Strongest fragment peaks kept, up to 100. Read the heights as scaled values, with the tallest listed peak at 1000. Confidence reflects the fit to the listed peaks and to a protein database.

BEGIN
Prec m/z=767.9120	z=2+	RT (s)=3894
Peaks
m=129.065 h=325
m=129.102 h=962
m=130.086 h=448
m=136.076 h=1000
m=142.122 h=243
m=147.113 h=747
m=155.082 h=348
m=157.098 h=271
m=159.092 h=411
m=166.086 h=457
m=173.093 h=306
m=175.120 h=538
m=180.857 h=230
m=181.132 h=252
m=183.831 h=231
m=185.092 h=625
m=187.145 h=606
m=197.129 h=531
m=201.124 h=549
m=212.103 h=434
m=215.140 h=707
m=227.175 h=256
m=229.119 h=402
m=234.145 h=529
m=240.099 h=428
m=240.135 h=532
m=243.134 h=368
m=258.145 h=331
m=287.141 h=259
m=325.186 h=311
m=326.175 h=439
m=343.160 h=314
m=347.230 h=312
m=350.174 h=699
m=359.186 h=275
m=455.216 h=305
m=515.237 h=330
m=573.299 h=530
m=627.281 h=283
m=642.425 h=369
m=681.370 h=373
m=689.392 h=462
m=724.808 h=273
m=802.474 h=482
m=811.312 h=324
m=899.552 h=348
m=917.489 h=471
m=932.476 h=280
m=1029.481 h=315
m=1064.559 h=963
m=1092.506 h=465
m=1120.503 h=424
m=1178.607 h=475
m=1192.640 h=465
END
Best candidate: LTQQFDLNDILSK, 0.99
Monoisotopic mass: 1533.8039 Da | Precursor error: +3.6 ppm | Intensity explained: 37% | Bonds covered: 9 of 12 | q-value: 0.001
Matched peaks: 147.113 y1 | 234.145 y2 | 347.230 y3 | 689.392 y6 | 802.474 y7 | 917.489 y8 | 1064.559 y9 | 1192.640 y10 | 215.140 b2 | 129.102 y1-18 | 130.086 y1-17 | 197.129 b2-18 | 325.186 b3-18 | 326.175 b3-17 | 187.145 a2 | 343.160 internal-DLN

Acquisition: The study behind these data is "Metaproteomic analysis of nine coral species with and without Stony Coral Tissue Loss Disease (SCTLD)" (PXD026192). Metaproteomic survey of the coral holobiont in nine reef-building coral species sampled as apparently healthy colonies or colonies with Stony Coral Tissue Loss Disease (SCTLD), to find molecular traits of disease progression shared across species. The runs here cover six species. Peptides were generated by digestion with trypsin. Measured on Orbitrap Fusion Lumos.